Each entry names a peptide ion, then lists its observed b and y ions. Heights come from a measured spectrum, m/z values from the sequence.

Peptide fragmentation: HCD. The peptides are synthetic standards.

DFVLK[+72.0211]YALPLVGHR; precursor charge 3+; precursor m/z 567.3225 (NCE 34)
175.1190;3916 y1
263.1026;5034 b2
312.1779;404 y2
339.7059;1967 y6^2
362.1711;1732 b3
369.1993;1949 y3
396.2480;378 y7^2
468.2677;2693 y4
581.3518;1439 y5
675.3712;305 b5
678.4045;10000 y6
791.4886;1716 y7
838.4345;607 b6
862.5258;3362 y8
1025.5891;3452 y9
1225.7052;595 y10

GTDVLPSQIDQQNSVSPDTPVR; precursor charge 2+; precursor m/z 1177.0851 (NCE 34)
175.1190;8105 y1
274.1034;7856 b3
371.2401;5151 y3
373.1718;9385 b4
472.2878;9854 y4
684.3675;9902 y6
771.3995;10000 y7
1071.5430;4746 y10
1199.6014;3779 y11
1327.6600;4067 y12
1442.6870;8516 y13
1867.9144;9253 y17

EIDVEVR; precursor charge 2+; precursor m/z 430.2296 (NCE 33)
175.1190;3381 y1
243.1339;218 b2
251.6528;64 y4^2
274.1874;5854 y2
358.1609;126 b3
403.2299;6606 y3
502.2984;3843 y4
617.3253;10000 y5
730.4094;273 y6

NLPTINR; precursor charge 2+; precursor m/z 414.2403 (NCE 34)
175.1190;1526 y1
228.1343;781 b2
289.1619;448 y2
300.6768;1444 y5^2
325.1870;103 b3
357.2189;127 y6^2
402.2459;1316 y3
426.2347;216 b4
503.2936;3584 y4
600.3464;10000 y5
713.4304;135 y6

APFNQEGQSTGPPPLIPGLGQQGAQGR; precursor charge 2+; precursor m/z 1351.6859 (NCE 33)
169.0972;344 b2
175.1190;159 y1
232.1404;204 y2
430.2085;376 b4
488.2576;325 y5
558.2671;349 b5
616.3162;266 y6
687.3097;537 b6
744.3311;277 b7
801.3962;929 y8
872.3897;450 b8
971.5017;387 y10
1060.4694;225 b10
1068.5544;10000 y11
1117.4908;346 b11
1181.6385;635 y12
1391.7754;411 y14
1488.8281;472 y15
1585.8809;1416 y16
1642.9023;903 y17
1743.9501;471 y18
1830.9821;408 y19

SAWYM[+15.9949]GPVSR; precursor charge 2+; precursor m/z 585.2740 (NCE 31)
175.1190;2305 y1
262.1510;1884 y2
331.6682;368 y6^2
345.1557;3726 b3
361.2194;75 y3
413.1998;1874 y7^2
458.2722;1947 y4
506.2395;965 y8^2
508.2191;500 b4
515.2936;10000 y5
541.7581;35 y9^2
655.2545;63 b5
662.3290;7510 y6
712.2759;102 b6
809.3287;122 b7
825.3923;8389 y7
908.3971;44 b8
1011.4717;1550 y8

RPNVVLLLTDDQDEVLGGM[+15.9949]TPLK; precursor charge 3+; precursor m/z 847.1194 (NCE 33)
147.1128;1605 y1
254.1611;486 b2
260.1969;547 y2
340.2161;611 b6^2
357.2496;3767 y3
360.1915;202 y7^2
396.7581;719 b7^2
453.3002;458 b8^2
458.2973;1166 y4
467.2725;679 b4
503.8240;720 b9^2
566.3409;2556 b5
605.3327;269 y5
618.8510;251 b11^2
662.3542;2340 y6
679.4250;4941 b6
682.8802;382 b12^2
719.3756;10000 y7
740.3937;1091 b13^2
792.5090;7954 b7
804.9150;1136 b14^2
832.4597;7075 y8
854.4492;619 b15^2
905.5931;6885 b8
931.5281;2211 y9
1006.6407;2600 b9
1060.5707;1067 y10
1121.6677;2006 b10
1175.5977;1144 y11
1236.6947;2192 b11
1364.7533;481 b12
1479.7802;799 b13
1608.8228;829 b14

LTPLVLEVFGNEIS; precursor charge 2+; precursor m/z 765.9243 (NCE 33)
106.0499;657 y1
215.1390;7158 b2
219.1339;5962 y2
312.1918;3645 b3
425.2758;4197 b4
524.3442;10000 b5
637.4283;4504 b6
666.3093;1771 y6
766.4709;3630 b7
865.5393;4343 b8
1012.6077;1183 b9
1069.6292;1598 b10
1312.7147;3953 b12